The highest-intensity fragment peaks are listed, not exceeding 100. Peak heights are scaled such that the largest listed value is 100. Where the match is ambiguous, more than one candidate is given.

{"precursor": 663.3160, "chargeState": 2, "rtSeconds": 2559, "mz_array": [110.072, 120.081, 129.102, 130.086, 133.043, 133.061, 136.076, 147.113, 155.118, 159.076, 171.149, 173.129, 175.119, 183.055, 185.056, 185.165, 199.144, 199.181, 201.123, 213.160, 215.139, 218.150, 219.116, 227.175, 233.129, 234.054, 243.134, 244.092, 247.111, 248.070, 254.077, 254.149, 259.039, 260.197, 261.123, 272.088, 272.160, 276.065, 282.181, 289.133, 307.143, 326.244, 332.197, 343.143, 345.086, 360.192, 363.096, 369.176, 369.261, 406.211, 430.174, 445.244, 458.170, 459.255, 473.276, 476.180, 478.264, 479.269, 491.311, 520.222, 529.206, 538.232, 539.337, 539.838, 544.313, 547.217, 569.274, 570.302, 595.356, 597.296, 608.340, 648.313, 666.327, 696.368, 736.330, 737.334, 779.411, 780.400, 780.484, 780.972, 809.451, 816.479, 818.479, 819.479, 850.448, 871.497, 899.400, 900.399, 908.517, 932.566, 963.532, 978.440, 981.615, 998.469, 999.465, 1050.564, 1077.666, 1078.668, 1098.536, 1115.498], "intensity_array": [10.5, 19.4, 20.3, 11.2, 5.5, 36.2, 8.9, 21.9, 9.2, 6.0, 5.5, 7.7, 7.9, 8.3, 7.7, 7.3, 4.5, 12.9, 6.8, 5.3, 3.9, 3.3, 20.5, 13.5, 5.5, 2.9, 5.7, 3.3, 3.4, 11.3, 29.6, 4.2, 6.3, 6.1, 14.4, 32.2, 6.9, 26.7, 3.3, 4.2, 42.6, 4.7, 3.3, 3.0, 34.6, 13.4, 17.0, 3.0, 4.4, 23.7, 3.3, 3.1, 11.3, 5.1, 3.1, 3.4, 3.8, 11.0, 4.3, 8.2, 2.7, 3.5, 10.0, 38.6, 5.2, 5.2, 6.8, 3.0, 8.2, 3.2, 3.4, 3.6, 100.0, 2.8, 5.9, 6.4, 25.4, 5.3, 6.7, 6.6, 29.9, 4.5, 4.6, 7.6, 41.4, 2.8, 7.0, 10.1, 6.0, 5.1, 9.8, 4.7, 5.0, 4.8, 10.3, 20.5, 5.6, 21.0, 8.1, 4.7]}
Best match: DC[Carbamidomethyl]SIALPYVC[Carbamidomethyl]K
Assignment confidence: secure, 99%
Modifications: carbamidomethylation on C2 and carbamidomethylation on C10
Monoisotopic mass: 1324.6155 Da
Precursor mass error: +1.4 ppm
Matched intensity: 45%
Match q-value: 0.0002
From protein: C-type mannose receptor 2 (MRC2, Q9UBG0)
Order taken from the database: D1-C2
Matched peaks:
- 129.102: y1-H2O
- 130.086: y1-NH3
- 133.043: immonium C(cam)
- 136.076: immonium Y
- 147.113: y1
- 248.070: a2
- 254.149: int SIA-H2O
- 272.160: int SIA
- 276.065: b2
- 282.181: int ALP
- 289.133: y2-H2O
- 307.143: y2
- 345.086: b3-H2O
- 360.192: int PYV
- 363.096: b3
- 406.211: y3
- 445.244: int ALPY
- 458.170: b4-H2O
- 473.276: int LPYV
- 476.180: b4
- 520.222: int PYVC[Carbamidomethyl]
- 529.206: b5-H2O
- 547.217: b5
- 569.274: y4
- 666.327: y5
- 779.411: y6
- 850.448: y7
- 963.532: y8
- 1050.564: y9

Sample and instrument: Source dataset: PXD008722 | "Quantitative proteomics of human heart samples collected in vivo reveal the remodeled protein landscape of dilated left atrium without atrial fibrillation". The sample comes from Homo sapiens. Experimental condition: material: right atrium biopsy; clinical group: mitral valve regurgitation; fraction: 6. Protease: trypsin. For these measurements the instrument was Q Exactive and fragmentation was done by HCD.